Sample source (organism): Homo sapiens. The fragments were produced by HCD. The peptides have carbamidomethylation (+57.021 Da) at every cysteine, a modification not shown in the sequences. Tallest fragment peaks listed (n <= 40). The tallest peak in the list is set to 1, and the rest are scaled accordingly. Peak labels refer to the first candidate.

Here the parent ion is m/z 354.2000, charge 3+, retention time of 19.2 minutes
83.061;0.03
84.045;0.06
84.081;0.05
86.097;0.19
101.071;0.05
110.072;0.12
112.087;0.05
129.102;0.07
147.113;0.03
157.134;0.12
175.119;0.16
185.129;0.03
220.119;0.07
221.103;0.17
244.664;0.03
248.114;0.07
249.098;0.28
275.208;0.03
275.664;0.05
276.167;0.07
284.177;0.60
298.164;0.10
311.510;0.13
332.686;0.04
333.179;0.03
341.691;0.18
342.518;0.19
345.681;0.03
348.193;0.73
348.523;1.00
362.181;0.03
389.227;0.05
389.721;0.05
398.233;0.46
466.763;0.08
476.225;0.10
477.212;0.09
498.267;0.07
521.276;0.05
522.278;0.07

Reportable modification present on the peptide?
Negative.

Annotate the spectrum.
y1 +R = 175.119, y4++ +HVR = 284.177, y5++ +D = 341.691, y6++ +L = 398.233, y7++ +H = 466.763, y7+++ = 311.510, y4-NH3++ = 275.664, y5-H2O++ = 332.686, y5-NH3++ = 333.179, y6-H2O++ = 389.227, y6-NH3++ = 389.721, b2-H2O = 248.114, b2-NH3 = 249.098, b3-NH3 = 362.181, b4-H2O = 476.225, b4-NH3 = 477.212, a1 = 101.071, precursor-H2O+++ = 348.193, precursor-NH3+++ = 348.523, immonium Q-NH3 = 84.045, immonium L/I = 86.097, immonium H = 110.072, immonium R-NH3 = 112.087

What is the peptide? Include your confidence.
QHLDHVRR, 99%